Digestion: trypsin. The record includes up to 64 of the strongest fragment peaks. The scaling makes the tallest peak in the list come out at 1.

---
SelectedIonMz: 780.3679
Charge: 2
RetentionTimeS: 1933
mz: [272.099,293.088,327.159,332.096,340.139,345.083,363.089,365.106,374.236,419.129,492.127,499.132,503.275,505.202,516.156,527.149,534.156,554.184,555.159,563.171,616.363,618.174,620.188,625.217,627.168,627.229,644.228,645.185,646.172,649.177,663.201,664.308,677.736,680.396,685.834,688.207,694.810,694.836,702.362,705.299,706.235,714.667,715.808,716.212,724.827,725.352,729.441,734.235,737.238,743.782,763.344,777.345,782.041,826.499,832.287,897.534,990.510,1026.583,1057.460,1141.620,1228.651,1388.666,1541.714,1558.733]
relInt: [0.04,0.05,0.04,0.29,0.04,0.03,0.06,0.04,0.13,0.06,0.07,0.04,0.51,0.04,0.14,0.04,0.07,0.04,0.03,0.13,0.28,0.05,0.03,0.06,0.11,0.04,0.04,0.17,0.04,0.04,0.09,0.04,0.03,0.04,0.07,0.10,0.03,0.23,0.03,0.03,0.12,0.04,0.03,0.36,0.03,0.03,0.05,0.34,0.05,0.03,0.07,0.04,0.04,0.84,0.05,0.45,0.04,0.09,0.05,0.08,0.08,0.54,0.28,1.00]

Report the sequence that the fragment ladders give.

The precursor ion (m/z 780.3679, charge 2+) has a neutral mass of 1558.721 Da.

With water plus a proton (19.018) as the starting point, the y ladder from the C-terminus reads:
y 374.236: +355.218 = a stretch that the mass alone does not identify
y 503.275: +129.039 = E
y 616.363: +113.088 = L/I
y 729.441: +113.078 = L/I
y 826.499: +97.058 = P
y 897.534: +71.035 = A
y 1026.583: +129.049 = E
y 1141.620: +115.037 = D
y 1228.651: +87.031 = S
y 1388.666: +160.015 = C(+57.02)
Last y ion to whole peptide (MH+): 171.06 = a mass that would fit G + N

Take a proton (1.007) as the start and read the b series from the N-terminus:
b 332.096: +331.089 = a stretch that the mass alone does not identify
b 419.129: +87.033 = S
b 534.156: +115.027 = D
b 663.201: +129.045 = E
b 734.235: +71.034 = A
b 1057.460: +323.225 = a stretch that the mass alone does not identify

Together the steps give {171.06}C(+57.02)SDEAPLLE{355.218}, with each open stretch written as its mass. Each L may be isoleucine.

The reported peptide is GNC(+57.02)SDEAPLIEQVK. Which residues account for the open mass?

The gap of 171.06 is GN, calculated 171.064.
The gap of 355.218 is QVK, calculated 355.222.
Its calculated mass is 1558.730 Da, and the precursor gives 1558.721.

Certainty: 99%
Marked peaks:
y(3)	374.24
y(4)	503.28
y(5)	616.36
y(6)	729.44
y(7)	826.50
y(8)	897.53
y(9)	1026.58
y(10)	1141.62
y(11)	1228.65
y(12)	1388.67
y(12)²⁺	694.84
b(3)	332.10
b(4)	419.13
b(5)	534.16
b(6)	663.20
b(7)	734.24
b(10)	1057.46
y(12)-H2O²⁺	685.83
b(5)-H2O	516.16
b(6)-H2O	645.19
b(6)-NH3	646.17
b(7)-H2O	716.21
internal PLIEQV	680.40